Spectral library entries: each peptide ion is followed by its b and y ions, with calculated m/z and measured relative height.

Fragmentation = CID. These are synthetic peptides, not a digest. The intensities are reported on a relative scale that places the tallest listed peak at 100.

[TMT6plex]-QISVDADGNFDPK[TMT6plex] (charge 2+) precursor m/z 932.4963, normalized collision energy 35
358.229 [4] b_1+
376.276 [5] y_1+
471.313 [4] b_2+
473.328 [100] y_2+
558.345 [4] b_3+
588.355 [2] y_3+
657.413 [4] b_4+
772.440 [25] b_5+
843.477 [4] b_6+
906.488 [19] y_6+
958.504 [30] b_7+
1015.526 [1] b_8+
1021.515 [2] y_7+
1092.552 [12] y_8+
1129.569 [3] b_9+
1207.579 [4] y_9+
1276.637 [3] b_10+
1306.648 [1] y_10+
1391.664 [90] b_11+
1393.680 [7] y_11+
1506.764 [2] y_12+

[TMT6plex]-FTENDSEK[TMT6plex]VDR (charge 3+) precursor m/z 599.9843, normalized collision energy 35
175.119 [6] y_1+
373.740 [15] y_4++
377.239 [4] b_1+
478.286 [2] b_2+
481.777 [100] y_6++
539.291 [2] y_7++
607.329 [5] b_3+
705.369 [10] b_8++
711.357 [8] y_10++
721.372 [2] b_4+
746.472 [3] y_4+
754.904 [9] b_9++
812.417 [81] b_10++
836.399 [50] b_5+
1052.473 [2] b_7+

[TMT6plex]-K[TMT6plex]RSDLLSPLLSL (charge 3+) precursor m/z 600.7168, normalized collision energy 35
219.134 [8] y_2+
332.218 [1] y_3+
473.298 [5] b_4++
542.355 [5] y_5+
586.382 [5] b_6++
629.898 [13] b_7++
734.966 [71] b_9++
791.508 [100] b_10++
835.024 [16] b_11++

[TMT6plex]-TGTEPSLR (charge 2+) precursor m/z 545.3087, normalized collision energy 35
175.119 [7] y_1+
288.203 [2] y_2+
331.218 [4] b_1+
388.239 [2] b_2+
472.288 [100] y_4+
489.287 [7] b_3+
601.330 [4] y_5+
618.330 [88] b_4+
702.378 [2] y_6+
715.382 [1] b_5+
759.400 [11] y_7+
802.414 [11] b_6+
915.498 [13] b_7+

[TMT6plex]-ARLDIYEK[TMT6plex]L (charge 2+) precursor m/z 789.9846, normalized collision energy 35
301.207 [2] b_1+
457.308 [9] b_2+
489.360 [33] y_2+
545.808 [4] b_7++
570.393 [4] b_3+
618.402 [9] y_3+
639.885 [3] y_8++
685.419 [100] b_4+
724.437 [64] b_8++
798.503 [4] b_5+
894.550 [92] y_5+
961.567 [6] b_6+
1009.577 [11] y_6+
1090.609 [32] b_7+
1122.661 [12] y_7+
1278.762 [1] y_8+

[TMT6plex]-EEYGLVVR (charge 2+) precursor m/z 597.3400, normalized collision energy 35
175.119 [13] y_1+
274.187 [4] y_2+
359.213 [23] b_1+
373.256 [3] y_3+
486.340 [2] y_4+
488.255 [49] b_2+
543.361 [12] y_5+
651.319 [11] b_3+
706.425 [65] y_6+
708.340 [32] b_4+
821.424 [82] b_5+
835.467 [37] y_7+
920.493 [100] b_6+
1019.561 [56] b_7+

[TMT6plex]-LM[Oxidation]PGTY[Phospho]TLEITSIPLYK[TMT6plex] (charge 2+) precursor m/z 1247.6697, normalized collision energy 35
376.276 [5] y_1+
490.290 [15] b_2+
539.339 [8] y_2+
652.423 [2] y_3+
745.412 [2] b_5+
749.476 [100] y_4+
862.560 [7] y_5+
949.592 [9] y_6+
988.441 [2] b_6+
1003.028 [2] y_15++
1050.640 [14] y_7+
1089.489 [2] b_7+
1163.724 [10] y_8+
1202.573 [5] b_8+
1292.766 [4] y_9+
1331.616 [8] b_9+
1405.850 [3] y_10+
1444.700 [9] b_10+
1506.898 [3] y_11+
1545.747 [2] b_11+
1745.863 [3] b_13+
1749.928 [2] y_12+
1907.997 [4] y_14+
1956.000 [2] b_15+

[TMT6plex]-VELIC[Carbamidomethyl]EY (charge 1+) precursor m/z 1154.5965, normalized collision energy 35
329.239 [4] b_1+
458.281 [54] b_2+
471.154 [2] y_3+
571.365 [71] b_3+
684.449 [81] b_4+
826.365 [1] y_6+
844.480 [43] b_5+
973.523 [100] b_6+

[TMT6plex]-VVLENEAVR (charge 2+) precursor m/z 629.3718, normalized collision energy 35
274.187 [2] y_2+
329.239 [51] b_1+
345.224 [38] y_3+
428.307 [41] b_2+
474.267 [3] y_4+
541.391 [32] b_3+
588.310 [55] y_5+
670.434 [63] b_4+
717.353 [18] y_6+
784.477 [21] b_5+
830.437 [40] y_7+
913.519 [56] b_6+
929.505 [100] y_8+
984.556 [42] b_7+
1083.625 [31] b_8+

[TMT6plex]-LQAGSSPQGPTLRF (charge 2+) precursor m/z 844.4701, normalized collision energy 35
322.187 [3] y_2+
343.254 [62] b_1+
435.271 [6] y_3+
471.313 [87] b_2+
536.319 [2] y_4+
542.350 [39] b_3+
573.799 [2] y_11++
599.371 [36] b_4+
609.317 [3] y_12++
633.372 [17] y_5+
673.347 [19] y_13++
686.403 [48] b_5+
690.393 [33] y_6+
761.931 [95] b_13++
773.435 [100] b_6+
818.452 [8] y_7+
870.488 [3] b_7+
915.505 [93] y_8+
998.547 [69] b_8+
1002.537 [40] y_9+
1055.568 [44] b_9+
1089.569 [27] y_10+
1146.590 [95] y_11+
1152.621 [2] b_10+
1217.627 [88] y_12+
1253.669 [10] b_11+
1345.686 [90] y_13+
1366.753 [9] b_12+

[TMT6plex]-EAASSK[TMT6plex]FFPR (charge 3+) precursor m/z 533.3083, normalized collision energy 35
175.119 [8] y_1+
272.172 [7] y_2+
359.213 [13] b_1+
419.240 [5] y_3+
430.250 [7] b_2+
462.287 [6] y_5++
501.287 [13] b_3+
505.803 [6] y_6++
516.808 [32] b_6++
549.319 [8] y_7++
566.309 [8] y_4+
584.837 [12] y_8++
588.319 [4] b_4+
590.342 [71] b_7++
620.356 [45] y_9++
663.877 [100] b_8++
675.351 [7] b_5+
712.403 [29] b_9++
1010.598 [1] y_6+
1097.630 [2] y_7+
1168.668 [1] y_8+